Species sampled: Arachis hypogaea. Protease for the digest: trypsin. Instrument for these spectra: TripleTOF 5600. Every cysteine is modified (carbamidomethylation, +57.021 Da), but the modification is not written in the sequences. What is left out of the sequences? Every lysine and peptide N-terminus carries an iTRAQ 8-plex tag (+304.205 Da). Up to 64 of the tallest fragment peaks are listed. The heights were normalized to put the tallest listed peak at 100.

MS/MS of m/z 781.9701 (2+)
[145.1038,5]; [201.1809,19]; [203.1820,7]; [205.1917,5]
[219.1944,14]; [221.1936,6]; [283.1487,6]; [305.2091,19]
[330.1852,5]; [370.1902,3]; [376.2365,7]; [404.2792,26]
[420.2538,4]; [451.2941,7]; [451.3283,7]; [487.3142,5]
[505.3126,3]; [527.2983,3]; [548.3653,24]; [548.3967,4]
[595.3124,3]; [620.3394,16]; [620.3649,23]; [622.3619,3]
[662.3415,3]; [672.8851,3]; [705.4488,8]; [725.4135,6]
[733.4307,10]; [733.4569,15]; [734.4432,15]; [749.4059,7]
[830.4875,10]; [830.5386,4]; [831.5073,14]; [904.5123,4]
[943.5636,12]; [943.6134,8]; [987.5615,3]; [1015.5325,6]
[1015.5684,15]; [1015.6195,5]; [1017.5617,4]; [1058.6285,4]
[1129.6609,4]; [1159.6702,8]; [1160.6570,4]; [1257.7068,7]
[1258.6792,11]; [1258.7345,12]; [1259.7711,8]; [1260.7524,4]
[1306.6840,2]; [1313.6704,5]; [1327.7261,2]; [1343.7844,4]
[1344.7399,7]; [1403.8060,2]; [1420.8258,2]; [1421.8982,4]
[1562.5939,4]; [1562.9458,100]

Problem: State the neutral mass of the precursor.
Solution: Neutral mass: 1561.926 Da; formula: (m/z − 1.00728) × 2.

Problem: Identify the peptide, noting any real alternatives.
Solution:
#1 VTDLPGQPK, 99%

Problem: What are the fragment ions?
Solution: 305.2091 -> tag ion, 404.2792 -> b1, 487.3142 -> b2-H2O, 548.3653 -> y2, 620.3649 -> b3, 733.4307 -> b4, 733.4569 -> y4, 830.4875 -> b5, 1015.5684 -> b7, 1058.6285 -> y7, 1159.6702 -> y8